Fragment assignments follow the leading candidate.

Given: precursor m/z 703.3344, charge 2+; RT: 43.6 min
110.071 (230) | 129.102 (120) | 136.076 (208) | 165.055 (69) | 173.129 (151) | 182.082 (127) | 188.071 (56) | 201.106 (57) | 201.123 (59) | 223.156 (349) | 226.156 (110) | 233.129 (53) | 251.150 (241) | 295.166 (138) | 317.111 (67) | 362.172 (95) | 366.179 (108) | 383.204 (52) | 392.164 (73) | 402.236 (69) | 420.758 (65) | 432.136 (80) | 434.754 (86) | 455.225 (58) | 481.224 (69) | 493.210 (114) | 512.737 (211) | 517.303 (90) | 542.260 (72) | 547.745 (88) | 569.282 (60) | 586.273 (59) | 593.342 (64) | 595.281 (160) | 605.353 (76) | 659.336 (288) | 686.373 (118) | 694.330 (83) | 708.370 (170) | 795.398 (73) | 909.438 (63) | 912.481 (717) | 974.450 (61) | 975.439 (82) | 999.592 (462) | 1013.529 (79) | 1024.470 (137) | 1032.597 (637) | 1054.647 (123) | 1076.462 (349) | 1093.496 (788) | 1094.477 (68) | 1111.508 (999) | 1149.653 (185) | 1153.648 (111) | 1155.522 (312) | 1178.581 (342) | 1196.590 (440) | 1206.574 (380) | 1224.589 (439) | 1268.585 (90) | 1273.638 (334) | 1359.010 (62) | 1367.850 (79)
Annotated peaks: 182.08 y_1 | 295.17 y_2 | 1155.52 y_10 | 1268.59 y_11 | 251.15 b_2 | 366.18 b_3 | 593.34 b_5 | 708.37 b_6 | 795.40 b_7 | 909.44 b_8 | 455.23 b_8(2+) | 1024.47 b_9 | 512.74 b_9(2+) | 1111.51 b_10 | 1224.59 b_11 | 1093.50 b_10-H2O | 1094.48 b_10-NH3 | 547.75 b_10-NH3(2+) | 1206.57 b_11-H2O | 223.16 a_2 | 1196.59 a_11 | 694.33 precursor-H2O(2+) | 173.13 internal SL-CO | 201.12 internal SL | 317.11 internal DSN | 432.14 internal DSND | 110.07 immonium H | 136.08 immonium Y
Ranking:
- HIDKVDSNDSLY	secure, 99%
Mods: none; Calculated monoisotopic mass: 1404.6521 Da; Intensity explained: 52%; Bond coverage: 10 of 11; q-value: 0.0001; Neutral mass: 1404.654 Da; Order not shown by the fragments: K4-V5

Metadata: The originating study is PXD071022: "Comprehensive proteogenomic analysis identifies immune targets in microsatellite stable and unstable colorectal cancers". Taxonomy: Homo sapiens. The sample: material: primary tumor tissue (colon); clinical group: colorectal adenocarcinoma; extract: HLA class I peptides (W6/32 immunoprecipitation). Digestion protocol: none (no protease). Analysis was carried out on Orbitrap Ascend.